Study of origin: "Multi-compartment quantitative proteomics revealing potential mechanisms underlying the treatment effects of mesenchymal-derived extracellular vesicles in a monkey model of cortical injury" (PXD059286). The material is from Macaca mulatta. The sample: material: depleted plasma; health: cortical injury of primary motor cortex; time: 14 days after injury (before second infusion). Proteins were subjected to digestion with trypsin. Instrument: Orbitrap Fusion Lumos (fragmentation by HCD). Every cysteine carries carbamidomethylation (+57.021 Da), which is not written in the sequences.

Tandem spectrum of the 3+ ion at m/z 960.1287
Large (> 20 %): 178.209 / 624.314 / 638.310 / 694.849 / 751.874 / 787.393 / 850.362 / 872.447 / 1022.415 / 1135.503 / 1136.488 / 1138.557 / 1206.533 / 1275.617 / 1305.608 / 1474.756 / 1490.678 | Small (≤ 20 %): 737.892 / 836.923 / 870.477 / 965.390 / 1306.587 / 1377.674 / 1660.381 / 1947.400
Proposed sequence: SSTSPDRIFFHLNAVALGDGGHYTCR (90%)
Molecular formula: C125H188N38O39S
Calculated monoisotopic mass: 2877.3617 Da
Error: +0.9 ppm
Bond coverage: 10 of 25
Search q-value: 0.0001
Species: Macaca mulatta
Neutral mass: 2877.364 Da
Order not fixed by the main ion series: S1-F10, G20-R26
Peak assignments: 638.31: b11++, 694.85: b12++, 751.87: b13++, 787.39: b14++, 836.92: b15++, 850.36: y7+, 872.45: b16++, 965.39: y8+, 1022.42: y9+, 1135.50: y10+, 1138.56: b10+, 1206.53: y11+, 1275.62: b11+, 1305.61: y12+, 1490.68: y14+